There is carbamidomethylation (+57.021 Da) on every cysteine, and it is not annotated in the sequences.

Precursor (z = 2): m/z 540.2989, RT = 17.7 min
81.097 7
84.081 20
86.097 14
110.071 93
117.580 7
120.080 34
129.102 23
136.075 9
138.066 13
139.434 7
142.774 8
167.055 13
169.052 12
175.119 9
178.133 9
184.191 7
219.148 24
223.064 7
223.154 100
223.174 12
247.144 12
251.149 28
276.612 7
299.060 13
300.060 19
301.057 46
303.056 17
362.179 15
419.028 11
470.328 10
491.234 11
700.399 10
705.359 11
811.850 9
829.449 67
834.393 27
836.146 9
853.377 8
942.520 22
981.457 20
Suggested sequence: HIEQVVAAGR
Confidence in the match: probable, 90%
Alternatives: none found
Theoretical neutral mass: 1078.5883 Da
Precursor mass error: -4.7 ppm
Bonds covered: 4 of 9
Protein match: histidine kinase (NITMOv2_0173, A0A0K2G6N9)
Organism: Nitrospira moscoviensis
Residues the ladder does not order: Q4-G9
Fragment ions:
m/z 175.119: y(1)+
m/z 700.399: y(7)+
m/z 829.449: y(8)+
m/z 942.520: y(9)+
m/z 251.149: b(2)+
m/z 362.179: b(3)-H2O+
m/z 223.154: a(2)+
m/z 86.097: immonium L/I
m/z 110.071: immonium H

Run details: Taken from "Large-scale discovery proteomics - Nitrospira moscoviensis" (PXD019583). Sample origin: Nitrospira moscoviensis. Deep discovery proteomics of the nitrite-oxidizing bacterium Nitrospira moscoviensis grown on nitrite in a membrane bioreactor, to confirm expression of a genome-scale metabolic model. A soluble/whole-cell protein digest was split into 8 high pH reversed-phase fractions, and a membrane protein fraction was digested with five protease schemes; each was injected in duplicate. Sample details: run type: fraction series; strain: M-1; genome: NZ_CP011801.1; material: cells; medium: NOB mineral salts medium with nitrite; setting: membrane bioreactor, steady state; extract: soluble protein fraction, high pH reversed-phase fractionated; fraction: high pH fraction 8. Digestion of the proteins employed trypsin. MS/MS acquired on Q Exactive.